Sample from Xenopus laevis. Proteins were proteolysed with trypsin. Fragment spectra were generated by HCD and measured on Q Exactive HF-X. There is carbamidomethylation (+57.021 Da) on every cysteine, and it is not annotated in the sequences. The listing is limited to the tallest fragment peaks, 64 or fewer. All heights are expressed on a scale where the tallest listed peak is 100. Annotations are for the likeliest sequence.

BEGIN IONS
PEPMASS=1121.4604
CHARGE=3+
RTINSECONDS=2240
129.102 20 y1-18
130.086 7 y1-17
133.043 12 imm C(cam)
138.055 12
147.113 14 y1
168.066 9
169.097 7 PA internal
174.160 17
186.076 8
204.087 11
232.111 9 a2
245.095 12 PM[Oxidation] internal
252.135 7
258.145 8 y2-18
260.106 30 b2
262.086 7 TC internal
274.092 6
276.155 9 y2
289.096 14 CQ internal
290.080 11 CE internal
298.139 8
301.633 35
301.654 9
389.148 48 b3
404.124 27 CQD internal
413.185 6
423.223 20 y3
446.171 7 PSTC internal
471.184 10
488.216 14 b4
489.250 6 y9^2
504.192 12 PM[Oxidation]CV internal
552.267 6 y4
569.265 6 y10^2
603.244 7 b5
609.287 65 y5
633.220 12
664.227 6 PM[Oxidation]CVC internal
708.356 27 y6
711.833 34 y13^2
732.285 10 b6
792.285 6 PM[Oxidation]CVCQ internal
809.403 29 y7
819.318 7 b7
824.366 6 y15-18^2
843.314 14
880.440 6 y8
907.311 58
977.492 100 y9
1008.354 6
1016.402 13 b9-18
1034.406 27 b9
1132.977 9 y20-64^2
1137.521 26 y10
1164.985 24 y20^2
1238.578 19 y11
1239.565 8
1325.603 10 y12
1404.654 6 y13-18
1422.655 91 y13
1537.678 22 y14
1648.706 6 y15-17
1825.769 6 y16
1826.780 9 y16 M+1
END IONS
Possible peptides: {"VCEVDESNTPM[Oxidation]CVCQDPSTCPATVGEFEK": "99%"}
Elemental formula: C135H212N36O54S5
Precursor mass error: +1.2 ppm
Intensity explained: 79%
Cleavages seen: 22 of 28
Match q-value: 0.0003
Order not shown by the fragments: V1-C2, N8-T9, P10-V13, C14-Q15